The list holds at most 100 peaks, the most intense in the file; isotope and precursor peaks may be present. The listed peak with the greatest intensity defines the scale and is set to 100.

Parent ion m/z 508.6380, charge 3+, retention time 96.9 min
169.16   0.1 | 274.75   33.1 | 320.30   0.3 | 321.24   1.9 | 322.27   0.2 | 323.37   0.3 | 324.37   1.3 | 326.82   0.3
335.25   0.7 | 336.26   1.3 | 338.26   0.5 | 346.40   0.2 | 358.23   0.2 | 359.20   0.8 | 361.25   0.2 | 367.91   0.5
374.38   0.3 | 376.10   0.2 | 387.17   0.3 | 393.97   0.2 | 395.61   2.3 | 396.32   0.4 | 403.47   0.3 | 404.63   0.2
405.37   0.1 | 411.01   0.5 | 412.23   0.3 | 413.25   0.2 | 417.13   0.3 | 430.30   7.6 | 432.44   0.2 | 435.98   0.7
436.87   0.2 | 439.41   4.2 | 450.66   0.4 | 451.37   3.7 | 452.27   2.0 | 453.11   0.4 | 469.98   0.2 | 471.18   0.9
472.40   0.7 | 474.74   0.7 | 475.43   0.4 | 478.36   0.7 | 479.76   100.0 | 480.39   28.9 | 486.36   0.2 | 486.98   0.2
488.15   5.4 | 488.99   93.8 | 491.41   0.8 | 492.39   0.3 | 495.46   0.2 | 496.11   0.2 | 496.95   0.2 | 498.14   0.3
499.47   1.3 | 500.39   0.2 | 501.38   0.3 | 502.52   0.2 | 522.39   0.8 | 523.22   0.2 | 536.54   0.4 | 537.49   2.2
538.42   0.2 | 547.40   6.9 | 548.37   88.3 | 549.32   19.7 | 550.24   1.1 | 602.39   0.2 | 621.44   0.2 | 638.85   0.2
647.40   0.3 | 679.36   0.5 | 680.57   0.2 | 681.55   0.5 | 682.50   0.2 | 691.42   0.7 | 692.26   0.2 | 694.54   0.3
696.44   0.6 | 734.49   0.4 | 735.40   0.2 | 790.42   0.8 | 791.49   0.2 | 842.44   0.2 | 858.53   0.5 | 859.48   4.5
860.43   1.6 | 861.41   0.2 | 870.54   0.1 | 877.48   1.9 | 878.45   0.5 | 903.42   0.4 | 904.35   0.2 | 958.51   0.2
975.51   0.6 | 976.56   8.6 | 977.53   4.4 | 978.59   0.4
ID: (+304.21)-M(+15.99)PAVASVPK(+304.21)
Posterior probability: 0.99
Molecular formula: C56[13C]14H120N12[15N]4O18S
Error: -7.6 ppm
Share of listed intensity explained: 79%
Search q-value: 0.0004
From protein: Ubiquitin carboxyl-terminal hydrolase 8 (USP8, P40818)
Organism: Homo sapiens
Fragment assignments: 274.75 [y2^2], 395.61 [b5^2], 430.30 [b6-H2O^2], 439.41 [b6^2], 451.37 [y1], 479.76 [b7-H2O^2], 488.15 [y7^2], 488.99 [b7^2], 548.37 [y2], 859.48 [b6-H2O], 860.43 [b6-H2O iso1], 976.56 [b7], 977.53 [b7 iso1]

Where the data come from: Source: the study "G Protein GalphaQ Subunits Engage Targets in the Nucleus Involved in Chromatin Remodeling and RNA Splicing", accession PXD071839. organism=Homo sapiens. Digested with trypsin. The fragmentation method was CID, and the measurements were made on Orbitrap Fusion. MS2 resolution: low (0.5 m/z tolerance).